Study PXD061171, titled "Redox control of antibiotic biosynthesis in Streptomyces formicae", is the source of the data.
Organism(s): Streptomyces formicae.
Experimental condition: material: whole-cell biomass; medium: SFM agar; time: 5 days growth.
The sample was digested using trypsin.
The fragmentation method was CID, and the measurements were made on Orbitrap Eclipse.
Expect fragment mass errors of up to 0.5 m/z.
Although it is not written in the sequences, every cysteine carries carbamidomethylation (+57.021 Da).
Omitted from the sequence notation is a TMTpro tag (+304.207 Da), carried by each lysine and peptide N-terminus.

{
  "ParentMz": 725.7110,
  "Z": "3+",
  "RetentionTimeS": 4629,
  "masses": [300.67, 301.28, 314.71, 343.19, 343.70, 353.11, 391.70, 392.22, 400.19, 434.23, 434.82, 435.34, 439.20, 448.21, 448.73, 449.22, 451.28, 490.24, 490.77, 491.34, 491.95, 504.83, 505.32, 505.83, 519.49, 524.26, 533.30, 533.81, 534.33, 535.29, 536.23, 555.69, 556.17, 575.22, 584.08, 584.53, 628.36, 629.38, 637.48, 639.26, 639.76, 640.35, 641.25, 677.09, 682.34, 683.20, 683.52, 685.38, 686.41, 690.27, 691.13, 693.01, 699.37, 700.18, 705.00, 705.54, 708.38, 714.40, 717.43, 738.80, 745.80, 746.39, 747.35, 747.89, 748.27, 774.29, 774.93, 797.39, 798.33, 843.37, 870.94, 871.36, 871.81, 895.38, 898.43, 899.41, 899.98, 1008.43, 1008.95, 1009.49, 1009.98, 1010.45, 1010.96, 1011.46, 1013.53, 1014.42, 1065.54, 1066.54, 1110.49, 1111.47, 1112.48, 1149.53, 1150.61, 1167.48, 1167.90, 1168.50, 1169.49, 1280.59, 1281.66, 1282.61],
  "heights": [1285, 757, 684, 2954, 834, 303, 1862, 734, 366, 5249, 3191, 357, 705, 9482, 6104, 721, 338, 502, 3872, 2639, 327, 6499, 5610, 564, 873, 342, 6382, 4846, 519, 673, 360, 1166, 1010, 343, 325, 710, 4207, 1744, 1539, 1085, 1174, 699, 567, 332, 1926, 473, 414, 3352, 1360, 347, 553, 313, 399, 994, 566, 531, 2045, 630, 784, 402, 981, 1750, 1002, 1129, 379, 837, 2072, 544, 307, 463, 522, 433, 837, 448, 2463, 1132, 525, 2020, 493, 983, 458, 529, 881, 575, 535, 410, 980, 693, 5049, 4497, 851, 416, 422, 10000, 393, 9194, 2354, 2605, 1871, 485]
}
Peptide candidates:
1. WHGPLLGPDTDFTGTTR (firm)
Modified residues: only the fixed ones
Chemical formula: C92[13C]7H148N24[15N]2O29
Precursor mass error: +1.4 ppm
Matched intensity: 53%
Bond coverage: 14 of 16
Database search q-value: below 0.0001
Order not shown by the fragments: T15-R17
Marked peaks:
  314.71 b2 2+
  343.19 b3 2+
  391.70 b4 2+
  434.23 y4
  448.21 b5 2+
  491.34 b1
  504.83 b6 2+
  533.30 b7 2+
  535.29 y5
  555.69 y10 2+
  628.36 b2
  629.38 b2 13C
  639.76 b9 2+
  682.34 y6
  683.20 y6 13C
  685.38 b3
  686.41 b3 13C
  745.80 y14 2+
  774.29 y15 2+
  797.39 y7
  798.33 y7 13C
  871.81 b13 2+
  898.43 y8
  899.41 y8 13C
  899.98 b14 2+
  1013.53 y9
  1014.42 y9 13C
  1065.54 b7
  1066.54 b7 13C
  1110.49 y10
  1111.47 y10 13C
  1149.53 y11-H2O
  1167.48 y11
  1280.59 y12
  1281.66 y12 13C